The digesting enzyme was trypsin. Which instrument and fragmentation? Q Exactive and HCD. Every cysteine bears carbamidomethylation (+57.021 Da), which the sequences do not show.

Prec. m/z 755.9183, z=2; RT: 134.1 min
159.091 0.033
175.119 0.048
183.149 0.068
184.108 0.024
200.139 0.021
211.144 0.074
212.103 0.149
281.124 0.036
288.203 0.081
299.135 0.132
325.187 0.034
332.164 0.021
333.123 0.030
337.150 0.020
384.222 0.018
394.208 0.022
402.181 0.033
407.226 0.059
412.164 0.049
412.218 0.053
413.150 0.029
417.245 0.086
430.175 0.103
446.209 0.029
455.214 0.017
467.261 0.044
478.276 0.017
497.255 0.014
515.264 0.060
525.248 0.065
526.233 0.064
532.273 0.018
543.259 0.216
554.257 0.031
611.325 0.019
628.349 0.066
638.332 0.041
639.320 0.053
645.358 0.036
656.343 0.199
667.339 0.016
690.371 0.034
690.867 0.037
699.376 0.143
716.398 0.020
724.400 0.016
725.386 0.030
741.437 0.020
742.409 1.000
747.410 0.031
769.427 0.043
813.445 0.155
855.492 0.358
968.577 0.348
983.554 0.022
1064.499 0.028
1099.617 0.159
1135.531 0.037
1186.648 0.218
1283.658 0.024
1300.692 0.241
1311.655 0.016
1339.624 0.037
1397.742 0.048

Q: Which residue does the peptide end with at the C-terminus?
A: R = arginine.

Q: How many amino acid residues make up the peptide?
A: 13 amino acid residues.

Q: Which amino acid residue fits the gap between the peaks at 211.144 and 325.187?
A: Observed 114.043, residue mass 114.043, matched to asparagine (N).

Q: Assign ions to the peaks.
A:
y1 +R: 175.119
y2 +L: 288.203
y3 +E: 417.245
y4 +D: 532.273
y5 +L: 645.358
y6 +P: 742.409
y7 +I: 855.492
y8 +L: 968.577
y9 +M: 1099.617
y10 +S: 1186.648
y11 +N: 1300.692
y12 +P: 1397.742
y12^2+: 699.376
b2 +IP: 211.144
b3 +N: 325.187
b4 +S: 412.218
b5 +M: 543.259
b6 +L: 656.343
b7 +I: 769.427
y6-18: 724.400
y6-17: 725.386
y11-17: 1283.658
y12-18^2+: 690.371
y12-17^2+: 690.867
b4-18: 394.208
b5-18: 525.248
b5-17: 526.233
b6-18: 638.332
b6-17: 639.320
a2: 183.149
a4: 384.222
a5: 515.264
a6: 628.349
a7: 741.437
prec-17^2+: 747.410
int. PN-28: 184.108
int. PN: 212.103
int. PNS-18: 281.124
int. PNS: 299.135
int. SML: 332.164
int. NSM: 333.123
int. PNSM: 430.175
int. NSML: 446.209
int. PLDE: 455.214

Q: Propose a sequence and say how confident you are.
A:
1. IPNSMLIPLDELR	very high
Further peaks fit a co-eluting peptide: NILHPMGWDAFGLPAENAAIK, 3+, precursor 755.72. Ions: b4 478.276, y7 716.398, y8 813.445, y10 983.554, b9 1064.499, b10 1135.531, b12 1339.624